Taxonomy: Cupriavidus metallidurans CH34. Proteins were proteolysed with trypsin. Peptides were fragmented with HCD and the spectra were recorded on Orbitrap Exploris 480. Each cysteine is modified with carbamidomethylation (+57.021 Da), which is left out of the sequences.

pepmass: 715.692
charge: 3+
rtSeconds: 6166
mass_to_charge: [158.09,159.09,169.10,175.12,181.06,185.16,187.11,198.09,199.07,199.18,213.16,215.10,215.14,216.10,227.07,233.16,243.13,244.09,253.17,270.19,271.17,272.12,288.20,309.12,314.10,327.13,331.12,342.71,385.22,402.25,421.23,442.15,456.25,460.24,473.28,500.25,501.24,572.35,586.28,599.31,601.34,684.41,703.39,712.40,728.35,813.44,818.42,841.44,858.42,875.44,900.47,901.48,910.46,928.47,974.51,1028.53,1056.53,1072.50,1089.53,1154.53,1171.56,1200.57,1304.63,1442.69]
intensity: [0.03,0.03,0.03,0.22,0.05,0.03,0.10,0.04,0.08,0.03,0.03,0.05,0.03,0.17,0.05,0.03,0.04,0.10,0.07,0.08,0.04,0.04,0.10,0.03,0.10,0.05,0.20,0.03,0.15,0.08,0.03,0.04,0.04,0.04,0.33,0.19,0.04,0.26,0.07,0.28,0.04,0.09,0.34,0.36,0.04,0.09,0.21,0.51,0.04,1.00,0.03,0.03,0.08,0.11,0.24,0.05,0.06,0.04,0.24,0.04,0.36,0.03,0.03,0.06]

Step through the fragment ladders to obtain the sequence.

In neutral form, the 3+ precursor at m/z 715.692 has a mass of 2144.054 Da.

Stepping through the y ions from the C-terminus, beginning from water plus a proton (19.018):
y1 175.12: +156.10 = R
y2 288.20: +113.08 = L/I
y3 402.25: +114.05 = N
y4 473.28: +71.03 = A
y5 572.35: +99.07 = V
y6 703.39: +131.04 = M
y7 818.42: +115.03 = D
y8 875.44: +57.02 = G
y9 974.51: +99.07 = V
y10 1089.53: +115.02 = D
y12 1304.63: +215.10 = a gap (could be N + T, or Q + S, in either order)
What is left from the last y ion to MH+: 840.43 = an unresolved gap

Here is the b series, read from the N-terminus and starting from a proton (1.007):
b2 270.19: +269.18 = a gap (could be L/I + R, in either order)
b3 385.22: +115.03 = maybe D
b4 500.25: +115.03 = D
b5 599.31: +99.06 = V
b6 712.40: +113.09 = L/I
b7 841.44: +129.04 = E
b8 928.47: +87.03 = S
b9 1056.53: +128.06 = Q
b10 1171.56: +115.03 = D
b? 1442.69: +271.13 = a gap (could be D + R, in either order)

Together the steps give [269.18][115.03]DVLESQDVGDMVANLR, with each open stretch written as its mass. I and L are not distinguished.

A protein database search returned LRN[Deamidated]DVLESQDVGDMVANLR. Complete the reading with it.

The gap of 269.18 is LR, calculated 269.185.
The gap of 115.03 is N[Deamidated], calculated 115.027.
Total: 2144.053 Da calculated, 2144.054 Da from the precursor.

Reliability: very strong
Peak labels: {"y1-NH3": 158.09, "y1": 175.12, "internal VL-CO": 185.16, "internal DV-CO": 187.11, "internal SQ-H2O": 198.09, "internal VL": 213.16, "internal DV": 215.10, "internal LE-CO": 215.14, "internal SQ": 216.10, "internal LE": 243.13, "internal QD": 244.09, "b2-NH3": 253.17, "b2": 270.19, "y2-NH3": 271.17, "internal DVG": 272.12, "y2": 288.20, "internal SQD": 331.12, "b3": 385.22, "y3": 402.25, "b7^2": 421.23, "y4-NH3": 456.25, "y4": 473.28, "b4": 500.25, "y5": 572.35, "b10^2": 586.28, "b5": 599.31, "a6": 684.41, "y6": 703.39, "b6": 712.40, "a7": 813.44, "y7": 818.42, "b7": 841.44, "y8-NH3": 858.42, "y8": 875.44, "a8": 900.47, "a8+i": 901.48, "b8-H2O": 910.46, "b8": 928.47, "y9": 974.51, "a9": 1028.53, "b9": 1056.53, "y10-NH3": 1072.50, "y10": 1089.53, "b10-NH3": 1154.53, "b10": 1171.56, "y11-NH3": 1200.57, "y12": 1304.63, "b13": 1442.69}